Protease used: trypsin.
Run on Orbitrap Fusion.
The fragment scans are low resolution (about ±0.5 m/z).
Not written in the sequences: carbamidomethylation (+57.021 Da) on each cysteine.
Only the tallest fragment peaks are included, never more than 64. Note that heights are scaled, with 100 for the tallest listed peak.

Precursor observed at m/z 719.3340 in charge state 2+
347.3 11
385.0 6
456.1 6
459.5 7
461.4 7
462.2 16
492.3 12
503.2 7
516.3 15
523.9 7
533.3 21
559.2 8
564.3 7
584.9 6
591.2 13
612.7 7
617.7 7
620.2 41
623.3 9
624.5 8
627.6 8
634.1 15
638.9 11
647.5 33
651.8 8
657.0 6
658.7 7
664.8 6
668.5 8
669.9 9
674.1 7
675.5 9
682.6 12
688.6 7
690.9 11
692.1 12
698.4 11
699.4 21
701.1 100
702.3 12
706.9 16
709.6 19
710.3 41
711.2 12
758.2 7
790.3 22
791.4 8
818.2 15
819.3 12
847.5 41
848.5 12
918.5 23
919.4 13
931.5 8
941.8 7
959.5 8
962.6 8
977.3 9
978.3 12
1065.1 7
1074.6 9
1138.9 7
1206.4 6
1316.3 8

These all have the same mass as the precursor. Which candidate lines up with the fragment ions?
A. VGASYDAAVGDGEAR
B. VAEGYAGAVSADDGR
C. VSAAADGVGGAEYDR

B fits best. Tally of matched b and y ions: 2 for A, 14 for B and 4 for C.

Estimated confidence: 0.99
Fragment annotation: y3 = 347.3; y4 = 462.2; a5 = 492.3; y5-NH3 = 516.3; y5 = 533.3; b6 = 591.2; y6 = 620.2; y14^2 = 669.9; precursor-H2O^2 = 710.3; y8 = 790.3; y8 13C = 791.4; b9 = 818.2; y9 = 847.5; y9 13C = 848.5; y10 = 918.5; y10 13C = 919.4; b13 = 1206.4